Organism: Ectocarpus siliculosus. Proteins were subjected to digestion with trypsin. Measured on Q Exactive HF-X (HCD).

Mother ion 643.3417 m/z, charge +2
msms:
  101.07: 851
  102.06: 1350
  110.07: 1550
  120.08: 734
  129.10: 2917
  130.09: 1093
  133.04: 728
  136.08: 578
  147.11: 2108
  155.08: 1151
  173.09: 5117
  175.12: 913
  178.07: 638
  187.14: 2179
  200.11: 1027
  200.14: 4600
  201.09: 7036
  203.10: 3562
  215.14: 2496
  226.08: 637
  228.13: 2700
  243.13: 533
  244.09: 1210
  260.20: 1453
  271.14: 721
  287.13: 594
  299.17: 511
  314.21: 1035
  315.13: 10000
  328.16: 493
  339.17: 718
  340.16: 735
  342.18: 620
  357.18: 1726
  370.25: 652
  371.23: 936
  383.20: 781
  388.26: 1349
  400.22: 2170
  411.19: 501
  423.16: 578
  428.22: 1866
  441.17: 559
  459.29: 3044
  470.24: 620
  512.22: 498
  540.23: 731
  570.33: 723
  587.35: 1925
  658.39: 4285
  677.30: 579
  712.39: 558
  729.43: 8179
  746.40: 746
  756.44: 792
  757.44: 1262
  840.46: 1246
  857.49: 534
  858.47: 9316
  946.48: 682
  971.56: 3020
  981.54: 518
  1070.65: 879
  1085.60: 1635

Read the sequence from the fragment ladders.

From precursor m/z 643.3417 and charge 2+, the neutral mass comes to 1284.669 Da.

y ions, from the C-terminus, starting at water plus a proton (19.018):
y1 147.11: +128.09 = K
y2 260.20: +113.09 = L/I
y3 388.26: +128.06 = Q
y4 459.29: +71.03 = A
y5 587.35: +128.06 = Q
y6 658.39: +71.04 = A
y7 729.43: +71.04 = A
y8 858.47: +129.04 = E
y9 971.56: +113.09 = L/I
y10 1085.60: +114.04 = N
Step from the final y ion to the whole peptide (MH+): 200.08 = a gap (could be A + E, in either order)

Series: b; read from: N-terminus; start: a proton (1.007):
b2 201.09: +200.08 = a gap (could be A + E, in either order)
b3 315.13: +114.04 = N
b4 428.22: +113.09 = L/I

Sequence with mass gaps: [200.08]NLEAAQAQLK. L = Leu or Ile.

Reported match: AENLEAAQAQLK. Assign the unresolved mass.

Gap 200.08 -> AE (200.080)
Total: 1284.667 Da calculated, 1284.669 Da from the precursor.

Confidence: secure
Fragment matches: 315.13 is b3, 858.47 is y8, 729.43 is y7, 201.09 is b2, 173.09 is a2, 200.14 is internal NL-CO, 658.39 is y6, 459.29 is y4, 971.56 is y9, 129.10 is y1-H2O, 228.13 is internal NL, 215.14 is internal LE-CO, 400.22 is a4, 147.11 is y1, 587.35 is y5, 428.22 is b4, 357.18 is internal ENL, 1085.60 is y10, 260.20 is y2, 102.06 is E immonium, 388.26 is y3, 840.46 is y8-H2O, 244.09 is internal EN, 130.09 is y1-NH3, 200.11 is internal AQ, 371.23 is y3-NH3, 101.07 is Q immonium, 540.23 is b5-NH3, 570.33 is y5-NH3, 271.14 is internal AAQ, 339.17 is internal ENL-H2O, 370.25 is y3-H2O, 226.08 is internal EN-H2O, 342.18 is internal AAQA, 287.13 is a3, 243.13 is internal LE, 411.19 is b4-NH3, 328.16 is internal QAQ